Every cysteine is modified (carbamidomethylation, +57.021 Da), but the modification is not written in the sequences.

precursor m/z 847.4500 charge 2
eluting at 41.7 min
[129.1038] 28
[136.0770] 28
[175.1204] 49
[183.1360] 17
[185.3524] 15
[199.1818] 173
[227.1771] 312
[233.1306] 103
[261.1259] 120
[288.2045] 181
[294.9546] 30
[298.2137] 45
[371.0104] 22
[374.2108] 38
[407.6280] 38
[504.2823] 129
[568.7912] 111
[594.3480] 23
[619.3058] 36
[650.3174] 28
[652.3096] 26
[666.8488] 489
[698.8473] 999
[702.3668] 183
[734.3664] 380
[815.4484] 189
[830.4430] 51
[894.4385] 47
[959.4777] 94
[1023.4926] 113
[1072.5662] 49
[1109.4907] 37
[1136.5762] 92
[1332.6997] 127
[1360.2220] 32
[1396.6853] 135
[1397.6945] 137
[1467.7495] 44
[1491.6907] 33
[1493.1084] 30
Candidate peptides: {"ILAPYLEM(ox)KDSEIR": "99%"}
Modified residues: oxidation on M8 | Precursor mass error: +5.8 ppm | Share of listed intensity explained: 89% | Bonds covered: 10 of 13 | Protein match: THO complex subunit 1 (THOC1, Q96FV9) | Position in protein: 587-600 | Species: Homo sapiens | Observed mass: 1692.885 Da
Interpreted peaks:
imm Y	136.0770
y1	175.1204
a2	199.1818
b2	227.1771
internal-PY-28	233.1306
internal-PY	261.1259
y2	288.2045
b3	298.2137
internal-PYL	374.2108
y4	504.2823
y9(2+)	568.7912
y5	619.3058
y10(2+)	650.3174
y11-64(2+)	666.8488
y11(2+)	698.8473
y12-64(2+)	702.3668
y12(2+)	734.3664
prec-64(2+)	815.4484
y7-64	830.4430
y7	894.4385
y8	1023.4926
y9-64	1072.5662
y9	1136.5762
y11	1396.6853
y11+i	1397.6945
y12	1467.7495

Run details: The specimen is from Homo sapiens. Proteolysis: trypsin. Fragmentation used: HCD.